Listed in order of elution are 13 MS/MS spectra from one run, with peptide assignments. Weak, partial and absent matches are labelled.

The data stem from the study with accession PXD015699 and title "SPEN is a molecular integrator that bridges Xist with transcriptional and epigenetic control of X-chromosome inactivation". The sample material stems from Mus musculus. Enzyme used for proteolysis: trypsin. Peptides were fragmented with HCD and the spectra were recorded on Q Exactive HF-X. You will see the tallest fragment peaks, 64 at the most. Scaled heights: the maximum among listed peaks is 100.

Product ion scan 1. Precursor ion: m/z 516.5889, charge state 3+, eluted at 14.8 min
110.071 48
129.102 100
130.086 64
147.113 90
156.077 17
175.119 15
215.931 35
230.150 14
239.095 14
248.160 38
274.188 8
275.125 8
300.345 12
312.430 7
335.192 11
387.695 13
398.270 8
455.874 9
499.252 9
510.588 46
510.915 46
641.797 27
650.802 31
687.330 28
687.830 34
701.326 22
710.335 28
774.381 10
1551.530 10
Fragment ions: y1 +K 147.113 | y2 +T 248.160 | y3 +S 335.192 | b7 774.381 | b7²⁺ 387.695 | b13²⁺ 650.802 | b14²⁺ +T 701.326 | y1-H2O 129.102 | y1-NH3 130.086 | y2-H2O 230.150 | b13-H2O²⁺ 641.797 | precursor-H2O³⁺ 510.588 | precursor-NH3³⁺ 510.915 | imm(H) 110.071
Best match: RASSRSEHSGGTSTK (confidence 0.90)
Calculated monoisotopic mass: 1546.7448 Da
Mass error: +0.0 ppm
Cleavages seen: 4 of 14
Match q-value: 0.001
Organism: Mus musculus
Order not fixed by the main ion series: R1-E7, H8-T12

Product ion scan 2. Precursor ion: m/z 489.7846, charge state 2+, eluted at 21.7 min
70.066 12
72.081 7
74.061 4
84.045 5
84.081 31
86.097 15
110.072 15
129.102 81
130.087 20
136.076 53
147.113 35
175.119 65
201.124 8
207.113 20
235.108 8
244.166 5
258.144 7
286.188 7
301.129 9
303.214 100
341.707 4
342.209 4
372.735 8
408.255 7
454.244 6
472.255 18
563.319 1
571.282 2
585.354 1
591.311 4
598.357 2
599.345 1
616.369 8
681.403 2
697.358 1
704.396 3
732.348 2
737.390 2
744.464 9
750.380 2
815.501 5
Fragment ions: y1 +K 147.113 | y4²⁺ +VLQ 244.166 | y5 +E 616.369 | y6 +K 744.464 | y6²⁺ 372.735 | y7 +A 815.501 | y7²⁺ 408.255 | b2 +YA 235.108 | b5 +KEV 591.311 | b6 +L 704.396 | y1-H2O 129.102 | y1-NH3 130.087 | y2-NH3 258.144 | y5-H2O 598.357 | y5-NH3 599.345 | a2 207.113 | a5 563.319 | imm(V) 72.081 | imm(E-H2O) 84.045 | imm(K-NH3) 84.081 | imm(L/I) 86.097 | imm(Y) 136.076
Best match: YAKEVLQK (confidence 0.99)
Calculated monoisotopic mass: 977.5546 Da
Mass error: +0.1 ppm
Cleavages seen: 7 of 7
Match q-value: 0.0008
Organism: Mus musculus
Order not fixed by the main ion series: none

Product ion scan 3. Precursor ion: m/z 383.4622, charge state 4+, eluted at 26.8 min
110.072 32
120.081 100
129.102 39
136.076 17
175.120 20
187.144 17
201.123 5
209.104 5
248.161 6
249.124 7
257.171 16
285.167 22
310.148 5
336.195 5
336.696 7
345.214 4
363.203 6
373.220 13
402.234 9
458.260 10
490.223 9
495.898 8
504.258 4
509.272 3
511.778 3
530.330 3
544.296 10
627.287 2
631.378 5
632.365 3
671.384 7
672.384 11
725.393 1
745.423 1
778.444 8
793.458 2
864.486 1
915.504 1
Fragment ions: y2 +TK 248.161 | y3 +P 345.214 | y4 +G 402.234 | y5 +K 530.330 | y6 +T 631.378 | y7 +F 778.444 | y8 +H 915.504 | y8²⁺ 458.260 | y10²⁺ +TA 544.296 | y10³⁺ 363.203 | y1-H2O 129.102 | internal AH 209.104 | internal FT 249.124 | internal TAH 310.148 | imm(H) 110.072 | imm(F) 120.081
Best match: QTTITAHFTKGPTK (confidence 0.99)
Calculated monoisotopic mass: 1529.8202 Da
Mass error: -0.3 ppm
Cleavages seen: 8 of 13
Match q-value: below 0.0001
Organism: Mus musculus
Order not fixed by the main ion series: Q1-I4, T5-A6, T13-K14

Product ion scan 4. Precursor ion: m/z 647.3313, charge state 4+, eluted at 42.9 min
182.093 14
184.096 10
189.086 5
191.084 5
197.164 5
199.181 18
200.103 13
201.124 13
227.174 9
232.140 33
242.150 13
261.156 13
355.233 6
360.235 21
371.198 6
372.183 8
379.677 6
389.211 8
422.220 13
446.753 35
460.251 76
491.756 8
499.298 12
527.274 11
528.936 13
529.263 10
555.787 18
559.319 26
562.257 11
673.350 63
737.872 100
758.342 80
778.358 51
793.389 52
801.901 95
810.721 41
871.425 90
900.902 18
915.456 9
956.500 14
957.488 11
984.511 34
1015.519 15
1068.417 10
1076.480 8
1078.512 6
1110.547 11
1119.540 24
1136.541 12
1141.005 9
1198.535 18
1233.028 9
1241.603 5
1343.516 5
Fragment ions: y4 499.298 | y12²⁺ 673.350 | y13²⁺ +E 737.872 | y14²⁺ +Q 801.901 | b7 758.342 | b7²⁺ 379.677 | b8 +L 871.425 | b9 +L 984.511 | b11 +QE 1241.603 | y14-NH3²⁺ 793.389 | internal LL-CO 199.181 | internal QA 200.103 | internal LL 227.174 | internal LQ 242.150 | internal LLQ 355.233
Best match: GVSRNEDLLQESSRPGQAYQVPR (confidence 0.90)
Calculated monoisotopic mass: 2585.2946 Da
Mass error: +0.6 ppm
Cleavages seen: 6 of 22
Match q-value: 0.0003
Organism: Mus musculus
Order not fixed by the main ion series: G1-D7, S12-Y19, Q20-R23

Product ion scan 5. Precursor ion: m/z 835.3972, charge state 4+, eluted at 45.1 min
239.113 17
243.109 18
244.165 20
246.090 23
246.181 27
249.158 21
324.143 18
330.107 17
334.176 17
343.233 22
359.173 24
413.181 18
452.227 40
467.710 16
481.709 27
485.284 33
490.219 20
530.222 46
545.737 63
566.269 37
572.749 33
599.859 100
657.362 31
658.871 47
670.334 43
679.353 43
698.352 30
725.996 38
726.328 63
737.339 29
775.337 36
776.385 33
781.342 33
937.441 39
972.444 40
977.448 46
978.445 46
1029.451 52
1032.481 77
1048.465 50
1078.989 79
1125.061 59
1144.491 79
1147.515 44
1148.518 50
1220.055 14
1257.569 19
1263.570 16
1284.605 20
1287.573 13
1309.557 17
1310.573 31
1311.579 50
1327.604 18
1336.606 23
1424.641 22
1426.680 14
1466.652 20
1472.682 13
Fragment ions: y2 +VK 246.181 | y6 698.352 | y12 1472.682 | y18²⁺ 1125.061 | b4 530.222 | b7²⁺ +GHT 413.181 | b8²⁺ +H 481.709 | b9²⁺ +Q 545.737 | b24³⁺ 977.448
Best match: REEDGHTHQWTVYVKPYRNEDMSAYVK (confidence 0.90)
Calculated monoisotopic mass: 3337.5575 Da
Mass error: +0.7 ppm
Cleavages seen: 8 of 26
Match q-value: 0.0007
Organism: Mus musculus
Order not fixed by the main ion series: R1-D4, G5-T7, W10-K15, P16-D21, M22-A24, V26-K27

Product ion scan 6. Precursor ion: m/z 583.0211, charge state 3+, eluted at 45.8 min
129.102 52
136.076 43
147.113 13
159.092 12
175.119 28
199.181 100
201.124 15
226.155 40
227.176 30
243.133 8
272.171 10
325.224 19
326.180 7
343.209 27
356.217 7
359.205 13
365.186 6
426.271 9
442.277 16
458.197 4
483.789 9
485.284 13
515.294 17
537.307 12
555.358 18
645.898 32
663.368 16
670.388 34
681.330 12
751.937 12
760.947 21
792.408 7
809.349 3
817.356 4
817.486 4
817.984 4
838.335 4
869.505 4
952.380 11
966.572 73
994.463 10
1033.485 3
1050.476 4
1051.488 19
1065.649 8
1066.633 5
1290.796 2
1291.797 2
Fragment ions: y1 +R 175.119 | y3 +PA 343.209 | y4 +V 442.277 | y5 +L 555.358 | y6 +D 670.388 | y9 +PAK 966.572 | y9²⁺ 483.789 | y10 +V 1065.649 | y12 +PK 1290.796 | y12²⁺ 645.898 | y14²⁺ +ET 760.947 | y15²⁺ +I 817.486 | b2 +LI 227.176 | b3 +E 356.217 | y3-NH3 326.180 | y14-H2O²⁺ 751.937 | a2 199.181 | internal PK 226.155 | internal IE 243.133 | internal PKV 325.224 | internal TPKV 426.271 | y15²⁺ isotope 817.984 | y12 isotope 1291.797
Best match: LIETPKVPAKDLVPAR (confidence 0.99)
Calculated monoisotopic mass: 1746.0404 Da
Mass error: +0.6 ppm
Cleavages seen: 11 of 15
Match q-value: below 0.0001
Organism: Mus musculus
Order not fixed by the main ion series: P5-K6, P8-K10, P14-A15

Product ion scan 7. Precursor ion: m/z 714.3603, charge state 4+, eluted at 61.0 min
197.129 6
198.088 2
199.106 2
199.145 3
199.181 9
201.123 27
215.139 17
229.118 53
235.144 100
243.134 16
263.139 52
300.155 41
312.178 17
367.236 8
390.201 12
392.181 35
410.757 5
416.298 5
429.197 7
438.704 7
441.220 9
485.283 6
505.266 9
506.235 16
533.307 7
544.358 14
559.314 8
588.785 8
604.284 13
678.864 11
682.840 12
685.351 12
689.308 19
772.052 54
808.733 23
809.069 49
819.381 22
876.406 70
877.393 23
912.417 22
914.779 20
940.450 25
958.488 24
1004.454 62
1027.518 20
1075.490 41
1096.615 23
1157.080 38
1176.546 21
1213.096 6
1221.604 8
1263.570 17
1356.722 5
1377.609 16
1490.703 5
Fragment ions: y3 +IRK 416.298 | y4 +Q 544.358 | y6²⁺ +YL 410.757 | y8 +FE 1096.615 | y10 +PY 1356.722 | y10²⁺ 678.864 | y15²⁺ 958.488 | y18²⁺ +PYH 1157.080 | y19²⁺ +E 1221.604 | b2 +LD 229.118 | b3 +A 300.155 | y19-NH3²⁺ 1213.096 | a2 201.123 | internal DAIE 429.197
Best match: LDAIEPYHSDRSNPYFEYLQIRK (confidence 0.90)
Calculated monoisotopic mass: 2853.4086 Da
Mass error: +1.2 ppm
Cleavages seen: 10 of 22
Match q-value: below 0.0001
Organism: Mus musculus
Order not fixed by the main ion series: L1-D2, P6-H8, S9-N13, P14-Y15, F16-E17, Y18-L19, I21-K23

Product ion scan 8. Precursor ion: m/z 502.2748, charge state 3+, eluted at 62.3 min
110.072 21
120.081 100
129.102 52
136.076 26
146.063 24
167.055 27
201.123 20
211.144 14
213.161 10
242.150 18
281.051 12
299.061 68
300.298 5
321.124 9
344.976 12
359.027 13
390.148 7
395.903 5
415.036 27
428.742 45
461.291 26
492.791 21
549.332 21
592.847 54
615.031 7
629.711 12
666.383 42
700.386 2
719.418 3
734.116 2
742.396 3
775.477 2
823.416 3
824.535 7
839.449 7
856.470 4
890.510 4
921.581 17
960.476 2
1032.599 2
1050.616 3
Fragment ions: y7 856.470 | y7²⁺ 428.742 | y8²⁺ +K 492.791 | y9²⁺ +L 549.332 | y10²⁺ +S 592.847 | y11²⁺ +F 666.383 | b2 +[Acetyl]-MF 321.124 | y6-NH3 742.396 | y7-NH3 839.449 | b3-H2O 390.148 | a1 146.063 | internal SL 201.123 | imm(F) 120.081
Best match: [Acetyl]-MFSLKPPRPSFR (confidence 0.90)
Calculated monoisotopic mass: 1503.8020 Da
Mass error: +0.4 ppm
Cleavages seen: 5 of 11
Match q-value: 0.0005
Organism: Mus musculus
Order not fixed by the main ion series: P6-R12

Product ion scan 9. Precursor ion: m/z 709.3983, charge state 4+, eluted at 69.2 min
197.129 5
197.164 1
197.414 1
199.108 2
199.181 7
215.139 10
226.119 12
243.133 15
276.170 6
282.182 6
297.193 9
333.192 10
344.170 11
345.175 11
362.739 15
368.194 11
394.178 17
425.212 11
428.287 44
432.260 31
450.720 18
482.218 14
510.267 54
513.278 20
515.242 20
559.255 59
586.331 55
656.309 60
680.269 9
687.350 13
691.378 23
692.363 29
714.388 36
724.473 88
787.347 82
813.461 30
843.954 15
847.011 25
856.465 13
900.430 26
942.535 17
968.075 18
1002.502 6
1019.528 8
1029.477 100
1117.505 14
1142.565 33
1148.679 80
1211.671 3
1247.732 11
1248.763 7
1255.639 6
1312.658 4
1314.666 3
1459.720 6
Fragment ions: y4 428.287 | y7 +PAK 724.473 | y7²⁺ 362.739 | y11 1148.679 | y12 +V 1247.732 | y16²⁺ 847.011 | y18²⁺ +EI 968.075 | y22²⁺ 1211.671 | b6 656.309 | b7 +M 787.347 | b7²⁺ 394.178 | b8 +L 900.430 | b8²⁺ 450.720 | b9 +E 1029.477 | b9²⁺ 515.242 | b10 +I 1142.565 | b11 +L 1255.639 | b12 +G 1312.658 | b13 +F 1459.720 | b15²⁺ +KV 843.954 | internal VP 197.129 | internal LE-CO 215.139 | internal PQ 226.119 | internal LE 243.133 | internal FK 276.170 | internal PAL 282.182 | internal PAK 297.193 | internal GFK 333.192 | internal AQPA 368.194 | internal PQAQ 425.212 | internal GFKV 432.260
Best match: RNAAENMLEILGFKVPQAQPAKPALK (confidence 0.99)
Calculated monoisotopic mass: 2833.5637 Da
Mass error: +0.2 ppm
Cleavages seen: 13 of 25
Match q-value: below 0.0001
Organism: Mus musculus
Order not fixed by the main ion series: R1-A4, E5-N6, P16-Q19, P20-K22, P23-K26

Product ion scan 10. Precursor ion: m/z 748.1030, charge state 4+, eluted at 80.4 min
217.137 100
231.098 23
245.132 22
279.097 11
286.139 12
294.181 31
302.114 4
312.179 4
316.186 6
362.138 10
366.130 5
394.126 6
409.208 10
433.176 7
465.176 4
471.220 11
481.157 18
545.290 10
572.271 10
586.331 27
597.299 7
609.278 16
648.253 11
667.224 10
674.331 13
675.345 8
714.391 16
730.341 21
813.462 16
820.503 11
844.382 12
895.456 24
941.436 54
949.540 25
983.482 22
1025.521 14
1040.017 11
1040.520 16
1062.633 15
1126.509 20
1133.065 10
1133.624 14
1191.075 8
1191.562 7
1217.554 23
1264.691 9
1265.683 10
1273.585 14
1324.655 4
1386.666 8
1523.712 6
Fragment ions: y2 +FK 294.181 | y3 +D 409.208 | y4 +Y 572.271 | y6 +SA 730.341 | y7 +N 844.382 | y8 +P 941.436 | y8²⁺ 471.220 | y10 +GQ 1126.509 | y11 +F 1273.585 | y12 +L 1386.666 | y17²⁺ 983.482 | y18²⁺ +I 1040.017 | y19²⁺ +W 1133.065 | b2 +ML 245.132 | a2 217.137 | internal DY 279.097 | internal DW 302.114 | internal SDY 366.130 | internal DYD 394.126 | internal YDW 465.176 | internal SDYD 481.157 | y18²⁺ isotope 1040.520
Best match: MLSDYDWINAEKHLFGQPNSAYDFK (confidence 0.99)
Calculated monoisotopic mass: 2988.3752 Da
Mass error: +2.6 ppm
Cleavages seen: 13 of 24
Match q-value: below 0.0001
Organism: Mus musculus
Order not fixed by the main ion series: M1-L2, S3-D6, N9-H13, G16-Q17, S20-A21, F24-K25

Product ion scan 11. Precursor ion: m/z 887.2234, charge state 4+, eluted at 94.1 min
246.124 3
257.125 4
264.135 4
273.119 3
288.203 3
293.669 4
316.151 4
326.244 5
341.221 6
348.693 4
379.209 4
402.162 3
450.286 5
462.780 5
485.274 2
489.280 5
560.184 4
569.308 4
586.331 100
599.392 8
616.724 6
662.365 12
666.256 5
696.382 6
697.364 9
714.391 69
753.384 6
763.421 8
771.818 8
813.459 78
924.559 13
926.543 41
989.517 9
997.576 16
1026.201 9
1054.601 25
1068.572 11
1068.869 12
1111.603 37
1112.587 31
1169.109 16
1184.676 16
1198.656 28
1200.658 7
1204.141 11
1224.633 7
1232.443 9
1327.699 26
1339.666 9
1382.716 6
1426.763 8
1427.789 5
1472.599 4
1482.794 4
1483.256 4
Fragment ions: y3 +KFR 450.286 | y5 +PD 662.365 | y6 +T 763.421 | y10 1224.633 | y11 +D 1339.666 | y21²⁺ 1204.141 | y24²⁺ +DEI 1382.716 | b3 +LVI 326.244 | b27-NH3²⁺ 1482.794
Best match: LVIQQSIDEIAPLKESTDLLDISNFTPDKFR (confidence 0.90)
Calculated monoisotopic mass: 3544.8665 Da
Mass error: -0.6 ppm
Cleavages seen: 8 of 30
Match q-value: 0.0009
Organism: Mus musculus
Order not fixed by the main ion series: L1-I3, Q4-I7, D8-I10, A11-L20, I22-F25, P27-D28, K29-R31

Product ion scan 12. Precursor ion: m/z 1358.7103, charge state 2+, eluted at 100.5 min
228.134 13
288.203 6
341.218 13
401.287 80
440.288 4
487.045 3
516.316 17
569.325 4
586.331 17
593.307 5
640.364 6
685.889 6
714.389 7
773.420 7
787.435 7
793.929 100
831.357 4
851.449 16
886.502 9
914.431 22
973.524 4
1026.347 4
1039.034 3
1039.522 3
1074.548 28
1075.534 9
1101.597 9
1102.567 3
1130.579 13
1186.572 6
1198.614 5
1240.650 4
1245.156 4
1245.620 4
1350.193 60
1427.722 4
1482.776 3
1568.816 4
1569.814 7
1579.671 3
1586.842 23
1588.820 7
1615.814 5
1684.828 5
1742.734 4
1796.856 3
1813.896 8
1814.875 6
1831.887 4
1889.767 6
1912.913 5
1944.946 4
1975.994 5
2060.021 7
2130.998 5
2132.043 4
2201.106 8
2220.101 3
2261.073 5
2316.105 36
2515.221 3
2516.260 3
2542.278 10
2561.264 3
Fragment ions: y2 +LR 288.203 | y3 +L 401.287 | y4 +D 516.316 | y6 +QE 773.420 | y8 +SL 973.524 | y9 +Q 1101.597 | y11²⁺ +LR 685.889 | y13 +SE 1586.842 | y13²⁺ 793.929 | y14²⁺ +D 851.449 | y17²⁺ +FVE 1039.034 | y18²⁺ +A 1074.548 | y21²⁺ +LVE 1245.156 | b2 +LN 228.134 | b3 +L 341.218 | b4 +V 440.288 | b5 +E 569.325 | b6 +A 640.364 | b7 +F 787.435 | b8 +V 886.502 | b10 +ED 1130.579 | b14 1615.814 | b19 2201.106 | b20 +D 2316.105 | b22 +LL 2542.278 | y10-NH3 1240.650 | y12-NH3 1482.776 | y13-H2O 1568.816 | y13-NH3 1569.814 | y14-NH3 1684.828 | y17-NH3 2060.021 | b16-NH3 1813.896 | precursor-NH3²⁺ 1350.193
Best match: LNLVEAFVEDSELRQSLQEDLLR (confidence 0.99)
Calculated monoisotopic mass: 2715.4079 Da
Mass error: -0.7 ppm
Cleavages seen: 17 of 22
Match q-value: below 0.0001
Organism: Mus musculus
Order not fixed by the main ion series: L1-N2, S11-E12, L13-R14, S16-L17, Q18-E19

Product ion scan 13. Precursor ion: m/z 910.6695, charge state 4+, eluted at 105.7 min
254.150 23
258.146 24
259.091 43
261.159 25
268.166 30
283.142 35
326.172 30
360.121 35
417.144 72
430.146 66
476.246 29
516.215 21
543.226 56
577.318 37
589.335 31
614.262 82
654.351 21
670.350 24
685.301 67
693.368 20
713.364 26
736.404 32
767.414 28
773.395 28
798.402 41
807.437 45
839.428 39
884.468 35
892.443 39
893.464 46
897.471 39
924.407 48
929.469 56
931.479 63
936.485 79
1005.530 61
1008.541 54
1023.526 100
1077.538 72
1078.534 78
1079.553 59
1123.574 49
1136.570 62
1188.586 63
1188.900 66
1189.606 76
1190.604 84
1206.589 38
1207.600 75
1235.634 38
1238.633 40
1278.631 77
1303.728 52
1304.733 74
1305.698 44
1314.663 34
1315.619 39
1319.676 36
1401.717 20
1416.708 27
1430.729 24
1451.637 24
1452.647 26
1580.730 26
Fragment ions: y4 476.246 | y5 +L 589.335 | y6 +F 736.404 | y7 +A 807.437 | y8 +E 936.485 | b12 1451.637 | b25²⁺ 1452.647 | y2-NH3 258.146
Best match: WKGFTDADNTWEPEENLDCPELIEAFLNSQK (confidence 0.60); alternatively another sequence or form (confidence 0.40)